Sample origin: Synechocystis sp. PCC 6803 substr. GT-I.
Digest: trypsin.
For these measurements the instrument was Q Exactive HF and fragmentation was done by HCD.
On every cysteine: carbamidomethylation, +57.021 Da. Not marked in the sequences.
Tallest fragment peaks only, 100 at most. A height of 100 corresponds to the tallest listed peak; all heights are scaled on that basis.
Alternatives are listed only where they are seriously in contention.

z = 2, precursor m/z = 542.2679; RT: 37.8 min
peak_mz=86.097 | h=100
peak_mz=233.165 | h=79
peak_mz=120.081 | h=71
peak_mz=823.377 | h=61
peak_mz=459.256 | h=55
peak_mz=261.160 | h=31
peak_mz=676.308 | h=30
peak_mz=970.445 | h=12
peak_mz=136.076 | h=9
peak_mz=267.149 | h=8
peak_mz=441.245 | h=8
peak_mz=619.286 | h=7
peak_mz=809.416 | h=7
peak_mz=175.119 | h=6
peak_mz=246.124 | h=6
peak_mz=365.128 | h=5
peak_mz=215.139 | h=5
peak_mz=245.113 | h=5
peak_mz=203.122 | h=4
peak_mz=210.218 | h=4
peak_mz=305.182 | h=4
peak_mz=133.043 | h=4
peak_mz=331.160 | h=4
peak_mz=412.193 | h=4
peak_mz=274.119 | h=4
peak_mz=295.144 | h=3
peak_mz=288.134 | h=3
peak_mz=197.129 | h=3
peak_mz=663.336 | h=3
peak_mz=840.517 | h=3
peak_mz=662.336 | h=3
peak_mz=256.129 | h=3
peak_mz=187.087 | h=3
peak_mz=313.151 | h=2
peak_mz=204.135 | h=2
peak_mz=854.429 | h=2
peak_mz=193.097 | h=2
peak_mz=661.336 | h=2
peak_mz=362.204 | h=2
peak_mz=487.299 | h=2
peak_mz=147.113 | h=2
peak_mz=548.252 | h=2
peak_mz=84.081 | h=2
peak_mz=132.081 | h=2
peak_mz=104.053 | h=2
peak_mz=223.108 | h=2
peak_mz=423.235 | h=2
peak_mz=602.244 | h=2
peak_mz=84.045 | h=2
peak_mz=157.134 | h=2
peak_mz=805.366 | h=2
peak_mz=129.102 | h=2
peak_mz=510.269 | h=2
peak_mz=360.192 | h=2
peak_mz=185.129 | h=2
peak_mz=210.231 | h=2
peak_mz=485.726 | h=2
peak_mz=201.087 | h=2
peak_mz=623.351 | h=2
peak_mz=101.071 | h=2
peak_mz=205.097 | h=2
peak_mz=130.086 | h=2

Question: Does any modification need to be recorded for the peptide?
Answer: No, nothing to report.

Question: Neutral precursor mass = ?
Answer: 1082.521 Da. Working: subtract the proton mass 1.00728 from the m/z, then multiply by 2.

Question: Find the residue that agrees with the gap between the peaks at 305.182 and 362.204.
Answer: Spacing 57.022 -> glycine (G), residue mass 57.021.

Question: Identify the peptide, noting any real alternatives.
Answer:
1. IFFGCPGTGK	99%

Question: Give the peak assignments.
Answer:
imm. K-NH3	84.081
imm. L/I	86.097
imm. F	120.081
y1-H2O	129.102
y1-NH3	130.086
imm. C(cam)	133.043
y1	147.113
y2	204.135
internal-FG	205.097
a2	233.165
internal-PGT	256.129
b2	261.160
internal-FF-CO	267.149
internal-FF	295.144
y3	305.182
internal-PGTG	313.151
y4	362.204
internal-FGC	365.128
y8 2+	412.193
y5-H2O	441.245
y5	459.256
y9 2+	485.726
y6	619.286
y7	676.308
y8-H2O	805.366
y8	823.377
y9	970.445